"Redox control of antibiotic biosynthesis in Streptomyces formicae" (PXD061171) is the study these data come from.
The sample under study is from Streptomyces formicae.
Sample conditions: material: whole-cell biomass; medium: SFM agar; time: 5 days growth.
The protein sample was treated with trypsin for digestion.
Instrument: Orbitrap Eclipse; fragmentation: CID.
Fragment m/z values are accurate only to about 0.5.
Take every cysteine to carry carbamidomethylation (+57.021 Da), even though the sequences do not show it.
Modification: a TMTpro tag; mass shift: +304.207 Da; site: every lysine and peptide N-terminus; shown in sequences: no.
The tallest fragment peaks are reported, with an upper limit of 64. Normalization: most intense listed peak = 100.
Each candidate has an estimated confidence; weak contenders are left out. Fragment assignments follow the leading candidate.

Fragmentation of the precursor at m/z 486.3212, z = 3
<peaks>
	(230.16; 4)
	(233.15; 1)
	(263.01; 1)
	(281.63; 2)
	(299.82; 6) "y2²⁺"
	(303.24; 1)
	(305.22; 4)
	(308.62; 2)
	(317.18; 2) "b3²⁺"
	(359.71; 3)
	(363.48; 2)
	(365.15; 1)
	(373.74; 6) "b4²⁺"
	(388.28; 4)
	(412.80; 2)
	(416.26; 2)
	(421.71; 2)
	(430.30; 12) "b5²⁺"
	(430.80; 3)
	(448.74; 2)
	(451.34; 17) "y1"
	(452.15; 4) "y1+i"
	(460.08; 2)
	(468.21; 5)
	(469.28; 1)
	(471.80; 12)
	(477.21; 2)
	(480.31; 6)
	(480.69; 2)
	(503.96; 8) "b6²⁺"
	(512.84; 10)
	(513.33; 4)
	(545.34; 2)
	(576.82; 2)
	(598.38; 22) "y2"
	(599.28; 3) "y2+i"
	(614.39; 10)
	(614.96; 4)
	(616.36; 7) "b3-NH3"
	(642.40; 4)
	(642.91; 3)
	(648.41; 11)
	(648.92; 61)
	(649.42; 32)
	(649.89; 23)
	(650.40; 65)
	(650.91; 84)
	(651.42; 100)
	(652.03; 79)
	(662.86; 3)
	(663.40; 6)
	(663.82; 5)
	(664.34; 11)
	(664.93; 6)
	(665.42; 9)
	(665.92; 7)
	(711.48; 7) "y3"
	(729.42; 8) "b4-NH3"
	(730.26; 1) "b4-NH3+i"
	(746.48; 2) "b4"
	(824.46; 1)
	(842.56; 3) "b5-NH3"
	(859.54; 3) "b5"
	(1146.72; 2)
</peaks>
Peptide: RTAILFK [90%]
PTMs: only the fixed ones
Elemental formula: C56[13C]14H119N13[15N]4O15
Calculated monoisotopic mass: 1455.9423 Da
Error: -0.3 ppm
Matched intensity: 15%
Bonds covered: 4 of 6
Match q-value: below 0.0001
Protein: methylmalonate-semialdehyde dehydrogenase (CoA acylating) (KY5_2882c, A0A291Q7Y1)
Protein positions: 66-72
Species: Streptomyces formicae